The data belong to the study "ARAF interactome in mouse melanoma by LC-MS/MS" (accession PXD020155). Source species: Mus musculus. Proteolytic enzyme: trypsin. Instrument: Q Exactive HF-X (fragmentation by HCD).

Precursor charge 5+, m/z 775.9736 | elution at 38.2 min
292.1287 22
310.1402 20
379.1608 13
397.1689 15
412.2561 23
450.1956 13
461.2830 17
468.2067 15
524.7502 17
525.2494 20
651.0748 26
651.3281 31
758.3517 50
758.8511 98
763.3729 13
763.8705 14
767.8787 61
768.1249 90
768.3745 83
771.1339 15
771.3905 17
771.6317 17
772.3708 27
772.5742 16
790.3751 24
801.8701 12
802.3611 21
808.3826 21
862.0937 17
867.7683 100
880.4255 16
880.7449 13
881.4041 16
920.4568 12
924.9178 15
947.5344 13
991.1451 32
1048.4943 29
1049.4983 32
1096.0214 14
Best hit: IAYQSSASPPDSAPGSVANGHGGGRSQHTVDTTSSVPAPK (confidence 60%)
Observed mass: 3874.832 Da
Matched peaks:
292.1287 22 ?
310.1402 20 int(PPD)
379.1608 13 int(YQS)
397.1689 15 ?
412.2561 23 y4
450.1956 13 int(AYQS)
461.2830 17 ?
468.2067 15 int(PPDSA)
524.7502 17 ?
525.2494 20 ?
651.0748 26 ?
651.3281 31 ?
758.3517 50 ?
758.8511 98 ?
763.3729 13 ?
763.8705 14 ?
767.8787 61 ?
768.1249 90 ?
768.3745 83 ?
771.1339 15 ?
771.3905 17 ?
771.6317 17 ?
772.3708 27 precursor-18^5
772.5742 16 precursor-17^5
790.3751 24 b8-18
801.8701 12 ?
802.3611 21 ?
808.3826 21 b8
862.0937 17 ?
867.7683 100 y27^3
880.4255 16 ?
880.7449 13 ?
881.4041 16 ?
920.4568 12 y29^3
924.9178 15 ?
947.5344 13 ?
991.1451 32 y31^3
1048.4943 29 ?
1049.4983 32 ?
1096.0214 14 ?